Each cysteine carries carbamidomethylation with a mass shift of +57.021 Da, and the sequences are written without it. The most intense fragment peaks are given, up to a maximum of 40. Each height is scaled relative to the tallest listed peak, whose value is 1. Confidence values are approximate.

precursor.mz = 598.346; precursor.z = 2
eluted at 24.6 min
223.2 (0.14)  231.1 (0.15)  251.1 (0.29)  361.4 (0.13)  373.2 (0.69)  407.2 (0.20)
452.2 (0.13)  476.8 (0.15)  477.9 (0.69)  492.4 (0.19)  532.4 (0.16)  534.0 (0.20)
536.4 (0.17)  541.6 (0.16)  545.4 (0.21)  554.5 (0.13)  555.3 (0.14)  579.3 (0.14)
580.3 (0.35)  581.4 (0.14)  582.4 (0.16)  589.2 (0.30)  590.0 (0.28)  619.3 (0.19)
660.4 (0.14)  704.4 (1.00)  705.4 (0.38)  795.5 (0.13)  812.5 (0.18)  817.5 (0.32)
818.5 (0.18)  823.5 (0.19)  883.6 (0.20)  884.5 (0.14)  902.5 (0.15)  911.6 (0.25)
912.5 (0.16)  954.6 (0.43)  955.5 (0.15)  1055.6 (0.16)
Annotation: 373.2 y3+ +PEK, 536.4 y4+ +Y, 704.4 y6+ +PA, 817.5 y7+ +L, 954.6 y8+ +H, 477.9 y8++, 492.4 b4+, 660.4 b6+ +PA, 823.5 b7+ +Y, 361.4 b3-H2O+, 902.5 b8-H2O+, 795.5 a7+, 589.2 precursor-H2O++, 705.4 y6+ M+1, 818.5 y7+ M+1, 955.5 y8+ M+1
Proposed sequence: IKHLPAYPEK (firm, 99%)
Elemental formula: C57H90N14O14; Calculated monoisotopic mass: 1194.6761 Da; Backbone bonds with an ion: 5 of 9; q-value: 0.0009; Order not shown by the fragments: I1-K2, P5-A6, P8-K10

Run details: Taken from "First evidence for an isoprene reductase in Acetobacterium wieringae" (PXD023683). Experimental condition: organism: enrichment culture (Acetobacterium wieringae and Comamonas sp.); material: cells; medium: H2/bicarbonate minimal medium; treatment: isoprene; time: 10 days. The enzyme used for digestion was trypsin. The measurements used Orbitrap Fusion Lumos as the mass spectrometer and HCD for fragmentation. Fragment tolerance: 0.5 m/z.